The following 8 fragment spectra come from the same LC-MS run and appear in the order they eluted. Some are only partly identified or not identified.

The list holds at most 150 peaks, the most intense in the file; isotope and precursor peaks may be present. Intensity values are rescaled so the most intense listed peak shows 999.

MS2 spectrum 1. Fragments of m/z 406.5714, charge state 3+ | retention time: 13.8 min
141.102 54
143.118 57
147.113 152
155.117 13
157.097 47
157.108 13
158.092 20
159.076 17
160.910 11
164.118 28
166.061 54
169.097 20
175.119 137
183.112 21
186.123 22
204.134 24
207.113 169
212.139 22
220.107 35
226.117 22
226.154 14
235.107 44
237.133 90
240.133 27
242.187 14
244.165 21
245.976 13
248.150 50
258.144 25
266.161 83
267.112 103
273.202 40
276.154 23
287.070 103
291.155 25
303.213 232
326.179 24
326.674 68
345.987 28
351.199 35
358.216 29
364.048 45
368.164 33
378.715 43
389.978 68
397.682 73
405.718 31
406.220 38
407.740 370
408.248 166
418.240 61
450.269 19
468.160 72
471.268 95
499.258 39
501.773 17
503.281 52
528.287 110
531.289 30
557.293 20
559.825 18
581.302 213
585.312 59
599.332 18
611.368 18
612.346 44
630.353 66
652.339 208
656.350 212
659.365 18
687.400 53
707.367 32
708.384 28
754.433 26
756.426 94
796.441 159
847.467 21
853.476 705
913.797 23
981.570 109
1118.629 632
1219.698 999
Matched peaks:
147.113 y1
237.133 b2
258.144 y2-H2O
276.154 y2
351.199 internal PPK(fo)
358.216 b6++
378.715 y6++
418.240 y7-H2O++
450.269 internal PPK(fo)V
503.281 y4
559.825 y9++
659.365 y5
707.367 internal PPK(fo)VQE
756.426 y6
853.476 y7
981.570 y8
1118.629 y9
Match: VHKPPK(fo)VQEK (highly likely)

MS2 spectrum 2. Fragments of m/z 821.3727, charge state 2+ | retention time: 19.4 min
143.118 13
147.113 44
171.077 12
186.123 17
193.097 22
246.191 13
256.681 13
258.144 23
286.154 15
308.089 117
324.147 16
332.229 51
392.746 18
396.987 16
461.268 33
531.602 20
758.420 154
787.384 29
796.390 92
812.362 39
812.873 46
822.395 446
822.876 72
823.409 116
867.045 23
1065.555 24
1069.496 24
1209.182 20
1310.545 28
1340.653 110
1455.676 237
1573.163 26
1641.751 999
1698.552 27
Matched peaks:
147.113 y1
332.229 y3
461.268 y4
812.362 prec-H2O++
1069.496 y9
1340.653 y11
1455.676 y12
1641.751 prec
Match: ADDK(me)ETC(cam)FAEEGKK (less likely) or ADDKE(me)TC(cam)FAEEGKK (less likely)

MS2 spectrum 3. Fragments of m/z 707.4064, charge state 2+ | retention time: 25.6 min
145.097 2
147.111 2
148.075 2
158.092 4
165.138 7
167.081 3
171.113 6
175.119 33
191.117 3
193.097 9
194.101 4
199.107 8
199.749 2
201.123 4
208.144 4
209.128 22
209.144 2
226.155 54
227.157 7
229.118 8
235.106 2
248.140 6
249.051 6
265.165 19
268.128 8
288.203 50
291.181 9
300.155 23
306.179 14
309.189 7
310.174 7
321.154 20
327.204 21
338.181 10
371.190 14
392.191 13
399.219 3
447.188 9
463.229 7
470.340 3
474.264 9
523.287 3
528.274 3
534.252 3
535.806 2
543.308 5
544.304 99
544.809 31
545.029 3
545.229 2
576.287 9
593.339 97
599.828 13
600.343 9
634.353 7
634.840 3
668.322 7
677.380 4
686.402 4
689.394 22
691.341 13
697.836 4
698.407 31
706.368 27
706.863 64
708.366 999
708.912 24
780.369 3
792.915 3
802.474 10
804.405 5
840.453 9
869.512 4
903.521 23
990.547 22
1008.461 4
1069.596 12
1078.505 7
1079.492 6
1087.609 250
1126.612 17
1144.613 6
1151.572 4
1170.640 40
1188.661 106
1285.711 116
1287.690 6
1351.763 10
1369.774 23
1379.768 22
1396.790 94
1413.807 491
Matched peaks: none
Match: none found

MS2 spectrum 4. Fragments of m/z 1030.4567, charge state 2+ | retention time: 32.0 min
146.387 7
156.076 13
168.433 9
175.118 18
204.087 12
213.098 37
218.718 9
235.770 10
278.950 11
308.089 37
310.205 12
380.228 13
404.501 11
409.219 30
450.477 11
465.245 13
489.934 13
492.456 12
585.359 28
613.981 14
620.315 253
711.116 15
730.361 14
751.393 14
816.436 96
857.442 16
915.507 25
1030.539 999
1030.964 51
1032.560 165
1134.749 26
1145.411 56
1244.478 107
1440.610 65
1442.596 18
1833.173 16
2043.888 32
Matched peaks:
156.076 y1
213.098 y2
409.219 y4
465.245 internal PGGPVG
620.315 y7
816.436 y9
915.507 y10
1145.411 b9
1244.478 b10
1440.610 b12
Match: C(cam)DTC(cam)SQQHQVPVPGGPVGH (highly likely)

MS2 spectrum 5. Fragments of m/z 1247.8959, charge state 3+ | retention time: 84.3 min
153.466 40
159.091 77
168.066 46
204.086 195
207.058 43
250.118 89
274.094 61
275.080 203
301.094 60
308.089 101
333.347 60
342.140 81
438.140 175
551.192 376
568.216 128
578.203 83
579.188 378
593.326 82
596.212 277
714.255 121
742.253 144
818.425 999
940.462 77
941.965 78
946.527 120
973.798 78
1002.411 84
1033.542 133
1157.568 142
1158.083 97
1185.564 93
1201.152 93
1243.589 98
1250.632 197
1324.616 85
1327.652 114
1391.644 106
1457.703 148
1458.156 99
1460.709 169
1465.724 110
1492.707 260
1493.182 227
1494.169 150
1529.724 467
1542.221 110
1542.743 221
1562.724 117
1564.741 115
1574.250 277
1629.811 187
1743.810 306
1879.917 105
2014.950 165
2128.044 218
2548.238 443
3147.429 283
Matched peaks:
159.091 imm. W
275.080 internal C(cam)N
301.094 b3-H2O
438.140 internal C(cam)NY
568.216 a5
578.203 b5-H2O
579.188 b5-NH3
596.212 b5
742.253 b6-NH3
818.425 y7
946.527 y8
1033.542 y9
1157.568 y20++
1327.652 y11
1465.724 y13-CH4SO
1529.724 y13
1564.741 y27-H2O++
1743.810 y15
1879.917 y17-CH4SO
2014.950 y18
2128.044 y19
2548.238 y22
Match: GTC(cam)NYYANSYSFWLATVDVSDM(ox)FSKP(ox)QSETLK (less likely)

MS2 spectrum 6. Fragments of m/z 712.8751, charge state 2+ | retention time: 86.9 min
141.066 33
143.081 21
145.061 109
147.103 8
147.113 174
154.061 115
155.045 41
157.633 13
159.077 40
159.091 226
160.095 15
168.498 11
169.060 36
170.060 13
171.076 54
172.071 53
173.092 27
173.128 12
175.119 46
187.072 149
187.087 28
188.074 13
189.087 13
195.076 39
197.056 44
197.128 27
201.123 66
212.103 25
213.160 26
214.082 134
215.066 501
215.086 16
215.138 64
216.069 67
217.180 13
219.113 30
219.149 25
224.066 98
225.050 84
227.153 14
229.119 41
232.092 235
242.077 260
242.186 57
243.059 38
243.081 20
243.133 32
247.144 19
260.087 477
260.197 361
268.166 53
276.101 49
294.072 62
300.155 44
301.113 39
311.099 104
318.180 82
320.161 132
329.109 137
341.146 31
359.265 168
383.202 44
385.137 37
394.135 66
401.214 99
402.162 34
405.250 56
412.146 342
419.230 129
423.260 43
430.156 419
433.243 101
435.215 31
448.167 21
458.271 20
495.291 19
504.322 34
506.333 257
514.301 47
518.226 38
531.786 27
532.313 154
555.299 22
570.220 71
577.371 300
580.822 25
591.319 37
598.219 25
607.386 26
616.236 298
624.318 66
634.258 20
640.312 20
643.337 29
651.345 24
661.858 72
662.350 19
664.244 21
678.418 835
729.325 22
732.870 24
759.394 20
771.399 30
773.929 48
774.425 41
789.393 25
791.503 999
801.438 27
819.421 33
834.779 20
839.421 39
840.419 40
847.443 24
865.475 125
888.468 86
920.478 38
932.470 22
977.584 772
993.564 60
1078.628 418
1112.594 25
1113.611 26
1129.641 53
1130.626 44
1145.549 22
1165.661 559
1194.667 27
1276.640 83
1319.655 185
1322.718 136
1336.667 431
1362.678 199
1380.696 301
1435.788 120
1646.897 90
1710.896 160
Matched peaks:
145.061 a1
147.113 y1
159.091 imm. W
160.095 imm. W isotope
171.076 internal ST-H2O
173.092 internal TA
189.087 internal ST
197.128 internal LT-H2O
213.160 internal VL
215.138 internal LT
219.113 internal AF
219.149 internal FV-CO
232.092 a2
242.077 b2-H2O
242.186 y2-H2O
243.081 b2-H2O isotope
247.144 internal FV
260.087 b2
260.197 y2
318.180 internal AFV
320.161 internal TAF
329.109 b3-H2O
359.265 y3
419.230 internal TAFV
430.156 b4-H2O
433.243 internal LTAF
448.167 b4
506.333 y4
577.371 y5
616.236 b5-H2O
678.418 y6
729.325 b6-H2O
791.503 y7
977.584 y8
1078.628 y9
1165.661 y10
Match: (cam)-DSSTWLTAFVLK (more likely than not)

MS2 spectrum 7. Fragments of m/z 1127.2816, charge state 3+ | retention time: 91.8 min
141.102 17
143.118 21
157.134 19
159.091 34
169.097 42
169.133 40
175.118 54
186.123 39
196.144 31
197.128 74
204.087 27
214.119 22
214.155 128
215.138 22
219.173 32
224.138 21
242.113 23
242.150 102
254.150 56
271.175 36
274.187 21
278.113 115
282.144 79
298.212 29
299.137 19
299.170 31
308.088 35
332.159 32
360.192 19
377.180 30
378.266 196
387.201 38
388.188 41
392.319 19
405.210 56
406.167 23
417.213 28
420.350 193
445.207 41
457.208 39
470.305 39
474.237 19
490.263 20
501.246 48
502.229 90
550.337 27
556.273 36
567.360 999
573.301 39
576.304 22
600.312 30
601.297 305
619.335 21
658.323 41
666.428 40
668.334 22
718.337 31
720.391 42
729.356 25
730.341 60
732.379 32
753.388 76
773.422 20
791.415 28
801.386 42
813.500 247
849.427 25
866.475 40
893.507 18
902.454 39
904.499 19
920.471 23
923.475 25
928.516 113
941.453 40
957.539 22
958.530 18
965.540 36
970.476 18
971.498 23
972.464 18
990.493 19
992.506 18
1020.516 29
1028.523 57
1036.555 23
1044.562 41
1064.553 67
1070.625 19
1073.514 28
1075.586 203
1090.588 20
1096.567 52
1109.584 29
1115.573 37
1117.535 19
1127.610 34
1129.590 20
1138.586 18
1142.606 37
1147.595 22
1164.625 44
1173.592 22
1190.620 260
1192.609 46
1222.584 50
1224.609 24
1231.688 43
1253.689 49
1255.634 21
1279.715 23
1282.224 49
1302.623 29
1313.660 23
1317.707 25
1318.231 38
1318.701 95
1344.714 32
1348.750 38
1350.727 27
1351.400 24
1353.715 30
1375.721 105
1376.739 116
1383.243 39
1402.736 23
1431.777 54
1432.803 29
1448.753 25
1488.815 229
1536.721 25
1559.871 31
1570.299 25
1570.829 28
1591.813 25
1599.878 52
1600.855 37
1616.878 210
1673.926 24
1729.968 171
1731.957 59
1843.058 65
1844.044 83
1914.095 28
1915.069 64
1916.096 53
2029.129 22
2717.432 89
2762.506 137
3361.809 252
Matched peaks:
169.133 internal VP-CO
175.118 y1
186.123 internal NV-CO
197.128 internal VP
214.119 internal NV
214.155 a2
224.138 b2-H2O
242.150 b2
274.187 y2
278.113 internal YN
298.212 internal ALL
377.180 internal YNV
387.201 b3-H2O
388.188 b3-NH3
405.210 b3
470.305 y4
490.263 internal LYNV
501.246 b4-H2O
502.229 b4-NH3
550.337 y5-NH3
567.360 y5
600.312 b5-H2O
601.297 b5-NH3
666.428 y6
729.356 b6-H2O
730.341 b6-NH3
801.386 b7-NH3
813.500 y7
928.516 y8
957.539 y16++
1070.625 y18++
1075.586 y9
1173.592 y10-NH3
1190.620 y10
1222.584 b11-H2O
1375.721 y11
1448.753 b13-H2O
1488.815 y12
1599.878 y13-NH3
1616.878 y13
1729.968 y14
1843.058 y15
1914.095 y16
2762.506 y24
Match: QLYNVEATSYALLALLQLK(cam)DFDFVPPVVR (more likely than not)

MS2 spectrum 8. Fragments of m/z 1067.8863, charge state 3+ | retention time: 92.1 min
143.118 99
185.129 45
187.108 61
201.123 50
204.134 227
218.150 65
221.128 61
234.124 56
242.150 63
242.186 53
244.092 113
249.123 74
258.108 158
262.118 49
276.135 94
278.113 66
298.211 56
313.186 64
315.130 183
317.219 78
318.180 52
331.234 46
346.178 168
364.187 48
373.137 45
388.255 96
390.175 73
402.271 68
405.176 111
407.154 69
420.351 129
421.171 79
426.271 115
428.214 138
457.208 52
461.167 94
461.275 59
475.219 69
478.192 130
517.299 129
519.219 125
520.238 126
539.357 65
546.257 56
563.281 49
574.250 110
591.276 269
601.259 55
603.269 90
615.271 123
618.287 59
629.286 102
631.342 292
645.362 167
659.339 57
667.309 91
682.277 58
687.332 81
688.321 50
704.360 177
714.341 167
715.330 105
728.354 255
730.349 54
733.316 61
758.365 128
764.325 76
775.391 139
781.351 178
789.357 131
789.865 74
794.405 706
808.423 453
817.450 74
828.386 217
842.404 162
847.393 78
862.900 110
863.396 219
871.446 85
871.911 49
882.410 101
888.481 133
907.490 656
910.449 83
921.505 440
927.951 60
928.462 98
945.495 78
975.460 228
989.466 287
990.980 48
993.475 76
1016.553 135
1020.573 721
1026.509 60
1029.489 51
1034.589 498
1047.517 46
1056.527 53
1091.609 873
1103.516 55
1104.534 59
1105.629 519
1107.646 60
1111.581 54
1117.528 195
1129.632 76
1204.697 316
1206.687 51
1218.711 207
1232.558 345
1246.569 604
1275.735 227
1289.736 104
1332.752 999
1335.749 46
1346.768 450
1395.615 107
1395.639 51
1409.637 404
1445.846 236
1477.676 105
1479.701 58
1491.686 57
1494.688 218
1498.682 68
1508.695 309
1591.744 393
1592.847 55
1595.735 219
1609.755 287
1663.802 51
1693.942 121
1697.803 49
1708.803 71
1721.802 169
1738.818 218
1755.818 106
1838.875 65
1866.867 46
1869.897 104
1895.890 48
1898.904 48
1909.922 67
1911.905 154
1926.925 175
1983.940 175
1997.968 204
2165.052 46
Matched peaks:
185.129 internal AL
187.108 y2-NH3
201.123 internal VT
204.134 y2
221.128 internal TF-CO
234.124 internal NF-CO
242.150 internal LGA
242.186 internal LK
244.092 internal DQ
249.123 internal TF
258.108 internal QE
262.118 internal NF
276.135 internal FQ
278.113 internal YN
298.211 internal LAL
313.186 internal GALA
315.130 internal NEA
317.219 y3
318.180 internal FLG
346.178 internal YVT-H2O
364.187 internal YVT
373.137 internal DQE
388.255 y4
390.175 internal NFQ
405.176 internal FQE
407.154 internal YNE
421.171 internal QEY
428.214 internal NEAL
461.275 internal VTFL
478.192 internal YNEA
517.299 y5
519.219 internal NFQE
520.238 internal QEYV
615.271 b10-NH3++
629.286 b5
631.342 y6
728.354 b6
794.405 y7
842.404 b7
907.490 y8
989.466 b8
990.980 b17-NH3++
1020.573 y9
1047.517 b18-NH3++
1091.609 y10
1117.528 b9
1204.697 y11
1246.569 b10
1275.735 y12
1332.752 y13
1409.637 b11
1445.846 y14
1491.686 b12-NH3
1508.695 b12
1591.744 b13-H2O
1609.755 b13
1693.942 y16
1738.818 b14-H2O
1869.897 b15
1909.922 b16-NH3
1926.925 b16
1997.968 b17
2165.052 b19-NH3
Match: NK(me)DQEVNFQEYVTFLGALALIYNEALKG (about even) or NKDQE(me)VNFQEYVTFLGALALIYNEALKG (less likely) or NKD(me)QEVNFQEYVTFLGALALIYNEALKG (less likely)

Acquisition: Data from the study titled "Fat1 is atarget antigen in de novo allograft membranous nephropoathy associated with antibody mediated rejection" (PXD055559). Organism(s): Homo sapiens. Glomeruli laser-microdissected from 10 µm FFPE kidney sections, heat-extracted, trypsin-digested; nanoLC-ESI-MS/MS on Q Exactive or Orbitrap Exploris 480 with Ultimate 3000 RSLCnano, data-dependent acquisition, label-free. Sample details: material: kidney allograft glomeruli (laser-microdissected, FFPE). Protease: trypsin.